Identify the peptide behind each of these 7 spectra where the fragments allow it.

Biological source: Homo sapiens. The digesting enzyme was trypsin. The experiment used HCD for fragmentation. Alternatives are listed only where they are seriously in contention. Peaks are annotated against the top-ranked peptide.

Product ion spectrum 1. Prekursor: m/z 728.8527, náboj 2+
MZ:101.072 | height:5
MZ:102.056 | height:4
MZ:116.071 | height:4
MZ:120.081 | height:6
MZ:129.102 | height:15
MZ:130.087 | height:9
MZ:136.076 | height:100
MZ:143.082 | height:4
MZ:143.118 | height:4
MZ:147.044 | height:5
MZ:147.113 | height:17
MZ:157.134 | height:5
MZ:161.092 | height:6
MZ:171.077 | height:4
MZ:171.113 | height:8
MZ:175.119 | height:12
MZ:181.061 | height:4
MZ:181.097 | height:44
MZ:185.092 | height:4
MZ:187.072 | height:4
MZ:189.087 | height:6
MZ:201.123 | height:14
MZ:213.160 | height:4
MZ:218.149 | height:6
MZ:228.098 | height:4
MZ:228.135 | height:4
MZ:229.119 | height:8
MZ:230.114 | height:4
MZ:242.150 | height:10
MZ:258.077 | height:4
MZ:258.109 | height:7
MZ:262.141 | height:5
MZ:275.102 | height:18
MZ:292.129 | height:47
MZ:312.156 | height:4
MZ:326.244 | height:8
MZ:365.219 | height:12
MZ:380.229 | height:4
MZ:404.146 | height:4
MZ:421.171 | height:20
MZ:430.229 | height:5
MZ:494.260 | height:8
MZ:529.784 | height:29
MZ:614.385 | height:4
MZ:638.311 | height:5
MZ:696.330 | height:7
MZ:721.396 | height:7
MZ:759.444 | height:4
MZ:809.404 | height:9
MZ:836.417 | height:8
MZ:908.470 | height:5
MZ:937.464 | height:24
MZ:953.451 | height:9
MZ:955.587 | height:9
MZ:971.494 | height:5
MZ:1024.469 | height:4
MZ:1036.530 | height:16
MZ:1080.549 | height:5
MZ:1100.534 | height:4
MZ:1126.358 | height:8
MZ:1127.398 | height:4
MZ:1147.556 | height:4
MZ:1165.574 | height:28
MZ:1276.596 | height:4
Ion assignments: imm. Q = 101.072, imm. E = 102.056, imm. F = 120.081, y1-H2O = 129.102, y1-NH3 = 130.087, imm. Y = 136.076, y1 = 147.113, y2-NH3 = 201.123, y2 = 218.149, NL internal = 228.135, EV internal = 229.119, QE-CO internal = 230.114, QE internal = 258.109, b2-NH3 = 275.102, b2 = 292.129, y3 = 365.219, b3-NH3 = 404.146, b3 = 421.171, y4 = 494.260, y11-H2O++ = 638.311, y7 = 836.417, y8 = 937.464, y9 = 1036.530, y10-H2O = 1147.556, y10 = 1165.574, y11-NH3 = 1276.596
Candidates, best first: {"YQEVTN(+0.98)NLEFAK": "good", "YQEVTNN(+0.98)LEFAK": "speculative"}
The doubt is over which residue is modified.
Mods: deamidation on N6 | Calculated monoisotopic mass: 1455.6882 Da | Bond coverage: 8 of 11 | Source protein: Caprin-1 (CAPRIN1, Q14444) | Location: 99-110 | Neutral mass: 1455.691 Da

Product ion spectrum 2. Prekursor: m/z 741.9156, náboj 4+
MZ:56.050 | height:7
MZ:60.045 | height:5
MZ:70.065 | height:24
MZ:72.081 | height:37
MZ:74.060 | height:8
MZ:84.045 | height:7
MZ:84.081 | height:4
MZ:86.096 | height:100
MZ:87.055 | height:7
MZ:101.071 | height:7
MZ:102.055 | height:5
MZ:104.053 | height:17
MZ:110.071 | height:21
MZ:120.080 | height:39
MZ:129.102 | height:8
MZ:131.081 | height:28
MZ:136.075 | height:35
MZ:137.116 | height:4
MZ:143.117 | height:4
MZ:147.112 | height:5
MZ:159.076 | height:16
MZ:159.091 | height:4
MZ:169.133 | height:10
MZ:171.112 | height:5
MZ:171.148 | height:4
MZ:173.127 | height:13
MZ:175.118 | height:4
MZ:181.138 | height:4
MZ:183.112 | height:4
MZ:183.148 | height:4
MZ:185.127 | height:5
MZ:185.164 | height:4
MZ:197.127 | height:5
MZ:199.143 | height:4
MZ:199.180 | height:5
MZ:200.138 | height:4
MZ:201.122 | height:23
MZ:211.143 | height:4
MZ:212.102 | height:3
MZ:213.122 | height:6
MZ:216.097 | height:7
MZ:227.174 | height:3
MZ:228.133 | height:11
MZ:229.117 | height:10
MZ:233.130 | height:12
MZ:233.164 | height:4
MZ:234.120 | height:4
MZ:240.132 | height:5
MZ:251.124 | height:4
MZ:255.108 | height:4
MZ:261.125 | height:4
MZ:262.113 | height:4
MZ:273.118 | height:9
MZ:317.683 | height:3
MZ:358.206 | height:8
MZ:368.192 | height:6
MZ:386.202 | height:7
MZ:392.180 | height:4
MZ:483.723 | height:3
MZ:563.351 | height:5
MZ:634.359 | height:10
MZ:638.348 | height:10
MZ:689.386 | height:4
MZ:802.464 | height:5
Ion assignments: a1 = 60.045, imm. P = 70.065, y1++ = 74.060, imm. Q-NH3 = 84.045, imm. K-NH3 = 84.081, imm. L/I = 86.096, imm. N = 87.055, imm. Q = 101.071, imm. M = 104.053, imm. H = 110.071, imm. F = 120.080, y1-H2O = 129.102, a2 = 131.081, GL-CO internal = 143.117, y1 = 147.112, b2 = 159.076, GL internal = 171.112, SI-CO internal = 173.127, SI-H2O internal = 183.112, PL-CO internal = 183.148, IL-CO internal = 199.180, IN-CO internal = 200.138, SI internal = 201.122, PL internal = 211.143, NP internal = 212.102, b3 = 216.097, IL internal = 227.174, IN internal = 228.133, ID internal = 229.117, b4-H2O = 255.108, b4 = 273.118, a5 = 358.206, b5-H2O = 368.192, b5 = 386.202, y10++ = 563.351, y6 = 689.386, y7 = 802.464
Candidates, best first: {"SAGGLMFNTGIGQHILKNPLIINSIIDK": "good"}
Mods: none | Calculated monoisotopic mass: 2963.6266 Da | Bond coverage: 8 of 27 | Source protein: Dimethyladenosine transferase (DIMT1, Q9UNQ2) | Location: 24-51 | Neutral mass: 2963.633 Da

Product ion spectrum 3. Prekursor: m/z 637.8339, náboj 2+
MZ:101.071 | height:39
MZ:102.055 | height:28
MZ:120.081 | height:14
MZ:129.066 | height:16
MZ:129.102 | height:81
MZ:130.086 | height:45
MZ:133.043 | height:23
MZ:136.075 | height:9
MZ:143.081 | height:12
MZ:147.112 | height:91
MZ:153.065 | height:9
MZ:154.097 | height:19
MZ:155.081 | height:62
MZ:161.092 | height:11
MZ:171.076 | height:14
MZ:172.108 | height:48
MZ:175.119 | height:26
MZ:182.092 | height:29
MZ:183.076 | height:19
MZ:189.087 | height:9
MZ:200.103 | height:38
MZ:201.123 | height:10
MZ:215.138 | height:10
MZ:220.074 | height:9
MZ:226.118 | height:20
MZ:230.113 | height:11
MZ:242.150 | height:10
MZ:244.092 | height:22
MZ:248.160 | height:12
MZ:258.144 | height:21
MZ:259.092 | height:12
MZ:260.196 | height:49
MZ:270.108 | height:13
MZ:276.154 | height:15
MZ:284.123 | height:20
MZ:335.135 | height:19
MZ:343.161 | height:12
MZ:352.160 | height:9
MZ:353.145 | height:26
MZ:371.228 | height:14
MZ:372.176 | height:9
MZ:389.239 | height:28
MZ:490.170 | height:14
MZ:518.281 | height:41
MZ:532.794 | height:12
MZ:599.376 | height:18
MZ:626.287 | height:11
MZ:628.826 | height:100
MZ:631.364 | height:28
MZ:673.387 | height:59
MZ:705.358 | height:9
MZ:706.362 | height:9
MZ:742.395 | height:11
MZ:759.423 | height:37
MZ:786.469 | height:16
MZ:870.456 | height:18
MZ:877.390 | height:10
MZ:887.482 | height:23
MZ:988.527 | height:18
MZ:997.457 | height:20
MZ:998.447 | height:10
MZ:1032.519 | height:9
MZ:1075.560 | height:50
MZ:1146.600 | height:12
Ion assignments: a1 = 101.071, imm. E = 102.055, y1-H2O = 129.102, y1-NH3 = 130.086, y1 = 147.112, ST-CO internal = 161.092, ST-H2O internal = 171.076, a2 = 172.108, b2-H2O = 182.092, b2-NH3 = 183.076, ST internal = 189.087, b2 = 200.103, TQ internal = 230.113, QI internal = 242.150, EE internal = 259.092, y2 = 260.196, b3-NH3 = 270.108, y3-H2O = 371.228, IEE internal = 372.176, y3 = 389.239, y4 = 518.281, b6-H2O = 626.287, precursor-H2O++ = 628.826, y5 = 631.364, y6-NH3 = 742.395, y6 = 759.423, y7-NH3 = 870.456, y7 = 887.482, y8 = 988.527, b9-H2O = 997.457, b9-NH3 = 998.447, y9 = 1075.560, y10 = 1146.600
Candidates, best first: {"QASTQQIEELK": "firm"}
Mods: none | Calculated monoisotopic mass: 1273.6514 Da | Bond coverage: 10 of 10 | Source protein: Myosin-8 (MYH8, P13535) | Location: 1309-1319 | Neutral mass: 1273.653 Da

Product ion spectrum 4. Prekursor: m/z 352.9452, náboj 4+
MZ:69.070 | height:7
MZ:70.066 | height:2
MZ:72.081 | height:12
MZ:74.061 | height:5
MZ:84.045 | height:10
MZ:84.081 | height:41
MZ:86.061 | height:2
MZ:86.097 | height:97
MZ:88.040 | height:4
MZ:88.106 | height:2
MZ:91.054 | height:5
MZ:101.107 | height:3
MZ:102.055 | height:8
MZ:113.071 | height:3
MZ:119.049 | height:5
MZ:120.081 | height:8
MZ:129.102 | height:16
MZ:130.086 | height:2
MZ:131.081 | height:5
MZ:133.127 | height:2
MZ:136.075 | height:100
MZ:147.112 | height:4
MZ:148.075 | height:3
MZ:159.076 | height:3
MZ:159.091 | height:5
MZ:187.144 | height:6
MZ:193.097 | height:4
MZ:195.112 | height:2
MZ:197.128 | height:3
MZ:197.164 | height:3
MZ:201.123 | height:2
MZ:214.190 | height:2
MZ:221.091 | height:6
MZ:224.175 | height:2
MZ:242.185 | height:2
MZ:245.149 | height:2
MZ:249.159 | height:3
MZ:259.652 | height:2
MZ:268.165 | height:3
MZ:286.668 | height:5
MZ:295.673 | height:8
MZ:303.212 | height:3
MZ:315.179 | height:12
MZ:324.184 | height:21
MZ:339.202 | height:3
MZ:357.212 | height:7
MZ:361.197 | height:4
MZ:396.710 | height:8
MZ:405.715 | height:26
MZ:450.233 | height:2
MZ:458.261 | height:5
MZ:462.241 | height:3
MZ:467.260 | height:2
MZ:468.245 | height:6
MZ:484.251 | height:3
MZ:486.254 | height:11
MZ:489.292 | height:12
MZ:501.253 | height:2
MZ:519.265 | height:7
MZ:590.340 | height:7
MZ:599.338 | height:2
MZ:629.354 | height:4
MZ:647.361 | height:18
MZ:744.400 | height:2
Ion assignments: y1++ = 74.061, imm. E-H2O = 84.045, imm. K-NH3 = 84.081, imm. L/I = 86.097, imm. D = 88.040, a1 = 101.107, imm. E = 102.055, y1-H2O = 129.102, y1-NH3 = 130.086, GT-CO internal = 131.081, imm. Y = 136.075, y1 = 147.112, GT internal = 159.076, imm. W = 159.091, YG-CO internal = 193.097, a2 = 214.190, YG internal = 221.091, b2-H2O = 224.175, b2 = 242.185, y3++ = 245.149, y4-H2O++ = 286.668, y4++ = 295.673, y2 = 303.212, y5-H2O++ = 315.179, y5++ = 324.184, b3-H2O = 339.202, b3 = 357.212, y6-H2O++ = 396.710, y6++ = 405.715, a4 = 458.261, b4-H2O = 468.245, b4 = 486.254, y3 = 489.292, GTWR internal = 501.253, y4 = 590.340, b5 = 599.338, y5-H2O = 629.354, y5 = 647.361
Candidates, best first: {"KLDELYGTWRK": "firm"}
Mods: none | Calculated monoisotopic mass: 1407.7510 Da | Bond coverage: 9 of 10 | Source protein: Large ribosomal subunit protein uL4 (RPL4, P36578) | Location: 259-269 | Neutral mass: 1407.752 Da

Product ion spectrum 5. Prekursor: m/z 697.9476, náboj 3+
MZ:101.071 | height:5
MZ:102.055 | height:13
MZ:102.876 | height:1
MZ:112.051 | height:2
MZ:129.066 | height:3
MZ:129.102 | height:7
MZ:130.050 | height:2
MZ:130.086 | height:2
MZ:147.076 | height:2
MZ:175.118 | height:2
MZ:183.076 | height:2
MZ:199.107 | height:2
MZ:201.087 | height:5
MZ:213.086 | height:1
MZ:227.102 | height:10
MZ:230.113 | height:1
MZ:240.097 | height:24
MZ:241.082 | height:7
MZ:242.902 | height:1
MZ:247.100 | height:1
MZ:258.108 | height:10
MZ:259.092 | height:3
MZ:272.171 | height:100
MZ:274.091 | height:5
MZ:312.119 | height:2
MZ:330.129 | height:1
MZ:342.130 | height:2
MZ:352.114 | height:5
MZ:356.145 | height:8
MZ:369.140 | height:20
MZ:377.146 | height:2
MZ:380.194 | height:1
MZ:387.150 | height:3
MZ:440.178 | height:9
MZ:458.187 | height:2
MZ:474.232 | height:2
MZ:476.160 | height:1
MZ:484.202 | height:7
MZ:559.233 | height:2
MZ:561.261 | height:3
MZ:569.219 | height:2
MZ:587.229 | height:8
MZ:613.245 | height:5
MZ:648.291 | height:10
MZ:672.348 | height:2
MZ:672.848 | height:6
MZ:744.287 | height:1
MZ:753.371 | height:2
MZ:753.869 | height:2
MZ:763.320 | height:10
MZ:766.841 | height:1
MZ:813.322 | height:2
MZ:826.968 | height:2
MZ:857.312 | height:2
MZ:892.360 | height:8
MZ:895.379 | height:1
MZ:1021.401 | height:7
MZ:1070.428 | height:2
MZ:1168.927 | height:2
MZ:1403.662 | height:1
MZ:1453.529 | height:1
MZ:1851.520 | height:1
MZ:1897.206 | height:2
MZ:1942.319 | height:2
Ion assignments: imm. Q = 101.071, a1 = 102.055, y1 = 175.118, EA-H2O internal = 183.076, EP-CO internal = 199.107, EA internal = 201.087, DP internal = 213.086, EP internal = 227.102, a2 = 230.113, b2-H2O = 240.097, b2-NH3 = 241.082, b2 = 258.108, EE internal = 259.092, y2 = 272.171, EAE-H2O internal = 312.119, EAE internal = 330.129, EPE internal = 356.145, b3-H2O = 369.140, b3 = 387.150, b4-H2O = 440.178, b4 = 458.187, y4 = 474.232, PEEQ internal = 484.202, a5 = 559.233, y5 = 561.261, b5-H2O = 569.219, b5 = 587.229, PEEQE internal = 613.245, y6 = 648.291, y13-NH3++ = 744.287, y7 = 763.320, b7 = 813.322, y8 = 892.360, y9 = 1021.401, b9 = 1070.428
Candidates, best first: {"EQEAEPEEQEEDSSSDPR selected as M+1": "good"}
Mods: none | Calculated monoisotopic mass: 2089.8196 Da | Bond coverage: 13 of 17 | Source protein: Microfibrillar-associated protein 1 (MFAP1, P55081) | Location: 68-85 | Neutral mass: 2090.821 Da (M+1 peak)

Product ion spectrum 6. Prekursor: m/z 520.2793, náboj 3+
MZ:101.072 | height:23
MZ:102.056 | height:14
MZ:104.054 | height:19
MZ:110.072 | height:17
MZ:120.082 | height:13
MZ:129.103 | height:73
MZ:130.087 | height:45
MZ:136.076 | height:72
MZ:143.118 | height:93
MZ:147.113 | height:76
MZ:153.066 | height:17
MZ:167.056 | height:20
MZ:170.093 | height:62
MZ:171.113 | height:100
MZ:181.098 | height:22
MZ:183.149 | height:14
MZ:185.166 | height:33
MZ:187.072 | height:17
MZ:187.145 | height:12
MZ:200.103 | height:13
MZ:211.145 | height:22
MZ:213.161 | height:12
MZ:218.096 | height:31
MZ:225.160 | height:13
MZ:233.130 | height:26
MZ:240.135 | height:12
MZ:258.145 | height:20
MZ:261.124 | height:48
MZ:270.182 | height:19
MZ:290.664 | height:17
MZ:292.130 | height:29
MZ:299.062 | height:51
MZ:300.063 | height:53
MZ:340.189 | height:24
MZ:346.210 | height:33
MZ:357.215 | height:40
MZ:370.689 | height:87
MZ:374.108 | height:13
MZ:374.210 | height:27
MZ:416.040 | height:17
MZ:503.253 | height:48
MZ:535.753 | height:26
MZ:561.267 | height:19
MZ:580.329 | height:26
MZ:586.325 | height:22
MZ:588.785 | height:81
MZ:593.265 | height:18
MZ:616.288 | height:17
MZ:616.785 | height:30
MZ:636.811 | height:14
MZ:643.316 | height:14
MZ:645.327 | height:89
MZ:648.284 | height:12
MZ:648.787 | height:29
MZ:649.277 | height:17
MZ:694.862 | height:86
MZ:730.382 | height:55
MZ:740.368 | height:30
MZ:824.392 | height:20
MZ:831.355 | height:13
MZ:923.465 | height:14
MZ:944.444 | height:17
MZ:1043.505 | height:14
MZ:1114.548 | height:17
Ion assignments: imm. Q = 101.072, imm. E = 102.056, y1-H2O = 129.103, y1-NH3 = 130.087, a2 = 143.118, y1 = 147.113, b2 = 171.113, y2-NH3 = 258.145, b3 = 270.182, y3 = 346.210, y10++ = 588.785, y11-NH3++ = 636.811, y11++ = 645.327, y12++ = 694.862, y13++ = 730.382, y8-NH3 = 944.444
Candidates, best first: {"VAVLSQNRTEN(+0.98)AQK": "tentative", "VAVLSQN(+0.98)RTENAQK": "speculative", "VAVLSQ(+0.98)NRTENAQK": "speculative"}
The doubt is over which residue is modified.
Source protein: Acetyl-CoA acetyltransferase, cytosolic (ACAT2, Q9BWD1) | Location: 181-194 | Neutral mass: 1557.816 Da

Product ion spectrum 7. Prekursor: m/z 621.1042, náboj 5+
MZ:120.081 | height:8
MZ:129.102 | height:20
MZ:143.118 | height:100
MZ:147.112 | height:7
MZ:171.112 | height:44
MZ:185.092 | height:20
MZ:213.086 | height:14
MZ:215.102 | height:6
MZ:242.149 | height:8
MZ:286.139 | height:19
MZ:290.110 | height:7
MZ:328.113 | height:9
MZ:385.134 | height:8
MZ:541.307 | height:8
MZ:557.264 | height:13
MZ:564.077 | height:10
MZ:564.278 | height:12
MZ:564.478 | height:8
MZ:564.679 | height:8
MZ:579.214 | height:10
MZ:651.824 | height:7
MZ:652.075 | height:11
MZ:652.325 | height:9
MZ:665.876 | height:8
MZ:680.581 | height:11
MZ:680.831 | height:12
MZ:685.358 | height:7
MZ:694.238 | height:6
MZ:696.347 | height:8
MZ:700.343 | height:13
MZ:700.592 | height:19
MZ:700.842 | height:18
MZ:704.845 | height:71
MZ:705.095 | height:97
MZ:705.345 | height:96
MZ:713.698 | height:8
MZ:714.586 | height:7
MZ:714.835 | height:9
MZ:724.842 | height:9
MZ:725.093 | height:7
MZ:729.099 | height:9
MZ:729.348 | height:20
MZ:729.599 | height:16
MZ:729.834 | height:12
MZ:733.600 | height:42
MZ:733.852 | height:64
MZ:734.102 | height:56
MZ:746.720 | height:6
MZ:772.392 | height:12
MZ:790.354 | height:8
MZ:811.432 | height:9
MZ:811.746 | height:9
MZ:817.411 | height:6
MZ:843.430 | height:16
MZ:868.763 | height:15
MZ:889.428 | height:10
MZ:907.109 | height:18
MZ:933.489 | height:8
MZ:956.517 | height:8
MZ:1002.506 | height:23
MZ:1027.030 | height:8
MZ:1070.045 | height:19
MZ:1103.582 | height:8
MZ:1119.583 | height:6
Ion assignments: imm. F = 120.081, y1-H2O = 129.102, a2 = 143.118, y1 = 147.112, b2 = 171.112, b3 = 286.139, DPD internal = 328.113, DPDG internal = 385.134, y14+++ = 541.307, y5 = 557.264, y25^5 = 564.077, y25^5 iso1 = 564.278, y25^5 iso2 = 564.478, y25^5 iso3 = 564.679, PDGDGH internal = 579.214, y12++ = 665.876, y6 = 685.358, y18+++ = 713.698, y19+++ = 746.720, y7 = 772.392, y8 = 843.430, y23+++ = 868.763, y24+++ = 907.109, y16++ = 933.489, y9 = 956.517, y18++ = 1070.045, y10 = 1103.582, y19++ = 1119.583
Candidates, best first: {"AVDPDGDGHVSWDEYKVKFLASKGHSEK": "firm"}
Mods: none | Calculated monoisotopic mass: 3100.4890 Da | Bond coverage: 16 of 27 | Source protein: 45 kDa calcium-binding protein (SDF4, Q9BRK5) | Location: 148-175 | Neutral mass: 3100.485 Da